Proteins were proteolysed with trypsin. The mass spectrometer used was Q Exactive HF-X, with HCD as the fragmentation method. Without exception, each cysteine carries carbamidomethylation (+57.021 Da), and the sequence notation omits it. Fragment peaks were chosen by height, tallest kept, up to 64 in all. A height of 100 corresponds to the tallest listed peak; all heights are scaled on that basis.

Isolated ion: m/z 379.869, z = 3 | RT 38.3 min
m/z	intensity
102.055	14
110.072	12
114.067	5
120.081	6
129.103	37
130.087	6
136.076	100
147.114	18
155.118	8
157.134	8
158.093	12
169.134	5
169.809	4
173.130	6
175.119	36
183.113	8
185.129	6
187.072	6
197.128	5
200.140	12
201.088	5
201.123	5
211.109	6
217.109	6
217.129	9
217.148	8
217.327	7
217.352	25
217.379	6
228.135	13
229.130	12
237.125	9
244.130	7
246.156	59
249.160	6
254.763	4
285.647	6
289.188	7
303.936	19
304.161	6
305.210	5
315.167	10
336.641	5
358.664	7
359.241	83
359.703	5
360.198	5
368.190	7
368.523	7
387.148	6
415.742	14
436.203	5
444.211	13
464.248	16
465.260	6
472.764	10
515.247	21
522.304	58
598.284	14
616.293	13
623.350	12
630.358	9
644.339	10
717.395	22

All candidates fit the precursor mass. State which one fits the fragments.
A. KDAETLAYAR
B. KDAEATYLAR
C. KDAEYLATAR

Answer: B
Matched b and y ions by option: 5 for A, 10 for B and 5 for C.

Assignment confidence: 99%
Peak assignments:
102.055	immonium E
136.076	immonium Y
157.134	int LA-CO
158.093	y1-NH3
175.119	y1
185.129	int LA
187.072	int DA
201.088	int AE
229.130	y2-NH3
244.130	b2
246.156	y2
315.167	b3
359.241	y3
444.211	b4
515.247	b5
522.304	y4
598.284	b6-H2O
616.293	b6
623.350	y5